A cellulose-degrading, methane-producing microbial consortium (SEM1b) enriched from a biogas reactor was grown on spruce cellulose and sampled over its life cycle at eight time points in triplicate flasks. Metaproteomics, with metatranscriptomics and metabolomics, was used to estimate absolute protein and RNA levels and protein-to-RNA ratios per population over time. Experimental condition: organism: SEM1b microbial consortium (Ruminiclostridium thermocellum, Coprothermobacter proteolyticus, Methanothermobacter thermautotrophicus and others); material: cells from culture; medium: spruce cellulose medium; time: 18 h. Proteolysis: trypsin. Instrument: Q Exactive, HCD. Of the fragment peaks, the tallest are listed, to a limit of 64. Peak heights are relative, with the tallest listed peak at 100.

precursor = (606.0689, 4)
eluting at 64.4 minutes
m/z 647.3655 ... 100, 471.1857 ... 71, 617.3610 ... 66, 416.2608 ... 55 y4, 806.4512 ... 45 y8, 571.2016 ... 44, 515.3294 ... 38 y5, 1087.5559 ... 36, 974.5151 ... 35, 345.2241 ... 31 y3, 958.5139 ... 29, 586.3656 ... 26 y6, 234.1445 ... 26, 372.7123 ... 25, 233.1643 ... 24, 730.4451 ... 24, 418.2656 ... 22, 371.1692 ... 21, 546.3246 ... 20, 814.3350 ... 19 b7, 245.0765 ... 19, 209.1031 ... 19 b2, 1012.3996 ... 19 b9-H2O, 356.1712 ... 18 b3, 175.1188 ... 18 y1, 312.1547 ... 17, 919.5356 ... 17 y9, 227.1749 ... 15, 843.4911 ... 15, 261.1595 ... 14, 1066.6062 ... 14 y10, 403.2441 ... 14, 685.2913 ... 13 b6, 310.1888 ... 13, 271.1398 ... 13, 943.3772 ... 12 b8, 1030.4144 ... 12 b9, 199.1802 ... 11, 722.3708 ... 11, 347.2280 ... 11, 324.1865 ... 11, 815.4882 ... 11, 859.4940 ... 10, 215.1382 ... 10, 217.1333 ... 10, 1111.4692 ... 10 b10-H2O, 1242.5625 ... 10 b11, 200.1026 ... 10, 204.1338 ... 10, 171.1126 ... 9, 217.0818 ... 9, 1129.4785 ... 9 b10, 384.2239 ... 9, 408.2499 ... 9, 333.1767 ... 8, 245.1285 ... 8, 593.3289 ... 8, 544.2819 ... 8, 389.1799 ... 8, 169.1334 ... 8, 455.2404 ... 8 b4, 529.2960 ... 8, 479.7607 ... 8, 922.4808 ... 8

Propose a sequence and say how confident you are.
AHFVDDEESVILFLGYAVAGLR
Certainty: 0.99
Probable co-eluting peptide: VFRPFPVDELAQALSK, charge 3, m/z 606.34; its peaks: y2 234.1445, y3 347.2280, b3 403.2441, y4 418.2656, y5 546.3246, y6 617.3610, b5 647.3655, y7 730.4451, b7 843.4911, b8 958.5139, y9 974.5151, b9 1087.5559